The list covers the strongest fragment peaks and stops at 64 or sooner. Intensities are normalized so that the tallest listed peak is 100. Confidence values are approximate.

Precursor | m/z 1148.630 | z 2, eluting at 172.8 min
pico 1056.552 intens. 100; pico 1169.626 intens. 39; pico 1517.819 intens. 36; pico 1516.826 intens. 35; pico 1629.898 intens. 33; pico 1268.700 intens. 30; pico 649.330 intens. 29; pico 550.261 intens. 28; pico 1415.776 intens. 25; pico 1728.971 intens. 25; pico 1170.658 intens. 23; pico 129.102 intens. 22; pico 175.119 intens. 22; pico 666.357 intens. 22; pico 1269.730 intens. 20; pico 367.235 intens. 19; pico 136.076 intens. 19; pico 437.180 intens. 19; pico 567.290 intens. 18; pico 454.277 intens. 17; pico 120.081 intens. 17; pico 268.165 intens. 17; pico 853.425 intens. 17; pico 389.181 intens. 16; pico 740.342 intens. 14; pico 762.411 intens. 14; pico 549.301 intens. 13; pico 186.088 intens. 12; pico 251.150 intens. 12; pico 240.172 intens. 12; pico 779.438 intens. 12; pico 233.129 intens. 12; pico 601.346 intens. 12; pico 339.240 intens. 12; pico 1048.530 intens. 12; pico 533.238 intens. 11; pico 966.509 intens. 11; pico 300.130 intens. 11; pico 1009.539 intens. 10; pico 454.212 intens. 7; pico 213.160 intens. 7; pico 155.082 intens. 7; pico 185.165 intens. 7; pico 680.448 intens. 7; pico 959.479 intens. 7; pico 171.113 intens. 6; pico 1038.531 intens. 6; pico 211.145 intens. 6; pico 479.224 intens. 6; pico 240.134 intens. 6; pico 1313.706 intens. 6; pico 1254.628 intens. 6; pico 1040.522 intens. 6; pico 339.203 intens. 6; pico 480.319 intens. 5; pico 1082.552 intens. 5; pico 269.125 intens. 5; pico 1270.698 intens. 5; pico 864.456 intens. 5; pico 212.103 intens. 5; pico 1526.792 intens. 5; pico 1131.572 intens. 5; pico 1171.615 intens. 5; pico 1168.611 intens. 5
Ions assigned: 120.081 = immonium F, 129.102 = y1-18, 155.082 = internal-PG, 171.113 = internal-GI, 185.165 = internal-IV-28, 186.088 = b2, 211.145 = internal-LP, 212.103 = internal-NP, 213.160 = internal-IV, 251.150 = internal-HL, 268.165 = internal-PGI, 269.125 = internal-NPG, 300.130 = b3, 367.235 = internal-PGIV, 437.180 = b5-17, 454.277 = y4, 480.319 = internal-PGIVL, 550.261 = b6-17, 567.290 = b6, 601.346 = y5, 649.330 = b7-17, 666.357 = b7, 740.342 = internal-PTEQFH, 762.411 = b8-17, 779.438 = b8, 1009.539 = b10-18, 1038.531 = y9-18, 1056.552 = y9, 1169.626 = y10, 1268.700 = y11, 1415.776 = y12, 1516.826 = y13, 1517.819 = y13+i, 1629.898 = y14, 1728.971 = y15
ID: ANNPGIVLTFVLPTEQFHLGK via the M+1 peak
Probability correct: 90%
Modified residues: none
Chemical formula: C107H167N27O29
Calculated mass: 2294.2423 Da
Bonds covered: 11 of 20
Protein match: Probable ATP-dependent RNA helicase DDX56 (DDX56, Q9NY93)
Measured neutral mass: 2295.245 Da (M+1 peak)
Order not shown by the fragments: A1-N2, P4-I6, P13-Q16, H18-K21

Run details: Sample: Homo sapiens. Conditions of this sample: run type: fraction series; strain: HEK293; material: cells; dose: 250 µg peptide; fraction: 06. The proteins had been digested by trypsin. Fragmentation was carried out by HCD.